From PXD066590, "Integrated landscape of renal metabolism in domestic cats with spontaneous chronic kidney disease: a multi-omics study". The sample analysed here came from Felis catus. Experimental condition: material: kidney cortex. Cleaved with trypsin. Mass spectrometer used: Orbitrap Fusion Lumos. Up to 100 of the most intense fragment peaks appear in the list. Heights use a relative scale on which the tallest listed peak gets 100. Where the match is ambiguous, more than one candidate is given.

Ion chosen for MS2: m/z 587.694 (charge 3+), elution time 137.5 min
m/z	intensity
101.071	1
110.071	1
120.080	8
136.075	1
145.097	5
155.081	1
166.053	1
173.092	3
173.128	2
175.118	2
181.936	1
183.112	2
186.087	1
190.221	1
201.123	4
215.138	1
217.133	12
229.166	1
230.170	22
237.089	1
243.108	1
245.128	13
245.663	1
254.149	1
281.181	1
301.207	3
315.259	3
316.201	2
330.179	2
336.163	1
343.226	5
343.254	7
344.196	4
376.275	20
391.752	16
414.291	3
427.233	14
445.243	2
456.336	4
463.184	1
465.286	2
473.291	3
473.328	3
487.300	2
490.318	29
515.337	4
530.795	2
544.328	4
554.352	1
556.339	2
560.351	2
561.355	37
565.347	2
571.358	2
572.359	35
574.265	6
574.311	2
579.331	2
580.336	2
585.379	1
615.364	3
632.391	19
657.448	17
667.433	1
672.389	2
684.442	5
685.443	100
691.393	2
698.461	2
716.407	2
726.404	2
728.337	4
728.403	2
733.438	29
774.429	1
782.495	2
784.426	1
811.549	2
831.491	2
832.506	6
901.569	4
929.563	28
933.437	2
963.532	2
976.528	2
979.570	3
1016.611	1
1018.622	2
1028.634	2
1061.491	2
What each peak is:
  376.275 y1
  490.318 y2
  245.663 y2 2+
  561.355 y3
  281.181 y3 2+
  632.391 y4
  733.438 y5
  832.506 y6
  979.570 y7
  301.207 b1
  414.291 b2
  515.337 b3
  572.359 b4
  685.443 b5
  782.495 b6
  929.563 b7
  1028.634 b8
  473.291 y2-NH3
  544.328 y3-NH3
  615.364 y4-NH3
  716.407 y5-NH3
  554.352 b4-H2O
  667.433 b5-H2O
  657.448 a5
  901.569 a7
  145.097 int(TA-CO)
  155.081 int(TA-H2O)
  173.092 int(TA)
  173.128 int(VT-CO)
  183.112 int(VT-H2O)
  186.087 int(AN)
  201.123 int(VT)
  215.138 int(LT)
  217.133 int(PF-CO)
  245.128 int(PF)
  344.196 int(PFV)
  445.243 int(PFVT)
  120.080 F immonium
  230.170 whole tag
Top hit: [TMT6plex]-ALTGLPFVTAANK[TMT6plex]
ID confidence: 99%
PTMs: a TMT 6/10/11-plex tag on the N-terminus and a TMT 6/10/11-plex tag on K13 | Matched intensity: 77% | Bond coverage: 12 of 12 | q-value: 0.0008 | Species: Felis catus